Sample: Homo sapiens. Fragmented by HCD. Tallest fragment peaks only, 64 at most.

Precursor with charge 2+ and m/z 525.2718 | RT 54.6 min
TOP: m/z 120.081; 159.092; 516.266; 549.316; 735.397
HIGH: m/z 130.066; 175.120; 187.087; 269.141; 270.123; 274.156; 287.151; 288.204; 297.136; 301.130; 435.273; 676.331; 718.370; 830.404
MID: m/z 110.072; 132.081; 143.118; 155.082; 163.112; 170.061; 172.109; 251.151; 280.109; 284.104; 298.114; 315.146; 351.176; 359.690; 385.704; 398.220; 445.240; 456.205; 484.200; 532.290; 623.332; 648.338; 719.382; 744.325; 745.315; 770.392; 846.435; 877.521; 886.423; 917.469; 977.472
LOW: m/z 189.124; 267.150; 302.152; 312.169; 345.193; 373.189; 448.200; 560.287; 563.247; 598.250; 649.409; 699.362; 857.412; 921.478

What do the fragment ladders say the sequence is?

A neutral mass of 1048.529 Da follows from the precursor at m/z 525.2718 with charge 2+.

y series | from C-terminus | start H2O + H+ (19.018):
y1 175.120: +156.102 = R
y2 288.204: +113.084 = L/I
y3 435.273: +147.069 = F
y4 549.316: +114.043 = N
y5 735.397: +186.081 = W
y6 921.478: +186.081 = W
Final y -> MH+: 128.06 = Q

The matched peptide is QWWNFLR, calculated mass 1048.524 Da. Caveat: nothing in these steps tells L from I.

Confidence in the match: 99%
Fragment assignments:
* 175.12 = y1
* 288.20 = y2
* 435.27 = y3
* 549.32 = y4
* 735.40 = y5
* 921.48 = y6
* 315.15 = b2
* 532.29 = y4-NH3
* 718.37 = y5-NH3
* 359.69 = y5-NH3++
* 297.14 = b2-H2O
* 484.20 = b3-NH3
* 744.33 = b5-H2O
* 745.32 = b5-NH3
* 857.41 = b6-H2O
* 287.15 = a2
* 516.27 = precursor-H2O++
* 301.13 = int(WN)
* 448.20 = int(WNF)
* 120.08 = imm. F
* 159.09 = imm. W